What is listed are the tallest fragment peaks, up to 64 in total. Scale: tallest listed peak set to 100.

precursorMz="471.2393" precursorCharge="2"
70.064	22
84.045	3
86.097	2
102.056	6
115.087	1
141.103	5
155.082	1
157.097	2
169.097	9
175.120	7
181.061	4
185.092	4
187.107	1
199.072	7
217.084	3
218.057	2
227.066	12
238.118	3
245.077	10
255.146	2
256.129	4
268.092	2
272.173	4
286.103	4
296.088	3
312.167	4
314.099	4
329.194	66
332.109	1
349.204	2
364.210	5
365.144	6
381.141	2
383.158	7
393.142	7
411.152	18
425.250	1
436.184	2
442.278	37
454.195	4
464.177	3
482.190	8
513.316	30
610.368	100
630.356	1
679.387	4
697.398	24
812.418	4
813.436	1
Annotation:
ion	m/z
y1 +R	175.12
y2 +P	272.17
y3 +G	329.19
y4 +I	442.28
y5 +A	513.32
y6 +P	610.37
y7 +S	697.40
y7++	349.20
b2 +ED	245.08
b3 +S	332.11
y2-NH3	255.15
y3-NH3	312.17
y4-NH3	425.25
y7-H2O	679.39
b2-H2O	227.07
b3-H2O	314.10
b4-H2O	411.15
b5-H2O	482.19
a1	102.06
a2	217.08
int. PA-CO	141.10
int. GP	155.08
int. SP-CO	157.10
int. PA	169.10
int. SP	185.09
int. SPA-H2O	238.12
int. SPA	256.13
immonium P	70.06
immonium E-H2O	84.05
immonium L/I	86.10
Peptide: EDSPAIGPR [0.99]
Mods: none | Formula: C39H64N12O15 | Monoisotopic mass: 940.4614 Da | Error: +2.8 ppm | Bond coverage: 7 of 8 | Organism: Homo sapiens | Precursor neutral mass: 940.464 Da | Residues whose order the peaks leave open: E1-D2

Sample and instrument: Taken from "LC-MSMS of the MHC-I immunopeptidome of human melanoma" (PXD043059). This sample is of Homo sapiens origin. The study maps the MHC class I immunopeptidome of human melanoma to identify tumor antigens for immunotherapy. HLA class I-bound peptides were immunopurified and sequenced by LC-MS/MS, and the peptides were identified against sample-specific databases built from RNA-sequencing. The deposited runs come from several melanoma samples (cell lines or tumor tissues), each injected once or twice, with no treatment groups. Conditions of this sample: extract: MHC class I immunoprecipitated peptides. The analysis was done without digesting the sample with a protease. The measurements were made on orbitrap.